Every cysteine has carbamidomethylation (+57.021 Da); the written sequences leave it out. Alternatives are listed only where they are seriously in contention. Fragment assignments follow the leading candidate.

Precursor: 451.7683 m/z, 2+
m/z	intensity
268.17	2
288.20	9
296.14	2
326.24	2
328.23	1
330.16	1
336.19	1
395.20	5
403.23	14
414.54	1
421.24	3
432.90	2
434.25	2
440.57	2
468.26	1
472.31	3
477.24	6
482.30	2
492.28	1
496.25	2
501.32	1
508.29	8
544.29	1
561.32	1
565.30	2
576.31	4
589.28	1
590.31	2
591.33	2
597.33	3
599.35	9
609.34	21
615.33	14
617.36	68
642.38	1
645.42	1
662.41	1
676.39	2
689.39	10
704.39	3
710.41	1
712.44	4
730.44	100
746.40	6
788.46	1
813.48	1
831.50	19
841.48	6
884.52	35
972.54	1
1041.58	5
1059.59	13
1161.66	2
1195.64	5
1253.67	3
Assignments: 288.20 (y2) | 403.23 (y3) | 617.36 (y4) | 730.44 (y5) | 831.50 (y6) | 615.33 (b5) | 599.35 (y4-H2O) | 712.44 (y5-H2O) | 813.48 (y6-H2O) | 482.30 (b4-H2O) | 597.33 (b5-H2O) | 710.41 (b6-H2O) | 330.16 (int. K[hydroxyisobutyryl]D)
Candidate peptides: {"ATIK[hydroxyisobutyryl]DIR": 0.30, "ATIK[hydroxyisobutyryl]DLR": 0.30, "ATLK[hydroxyisobutyryl]DLR": 0.30}
Mass alone cannot separate the I and L versions.
Measured neutral mass: 901.522 Da

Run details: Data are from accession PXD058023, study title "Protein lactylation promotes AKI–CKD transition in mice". The sample was taken from Mus musculus. Conditions of this sample: material: kidney. Enzyme: trypsin. Analysis was carried out on timsTOF Pro. Charge deconvolution was applied to those fragments whose charge was readable.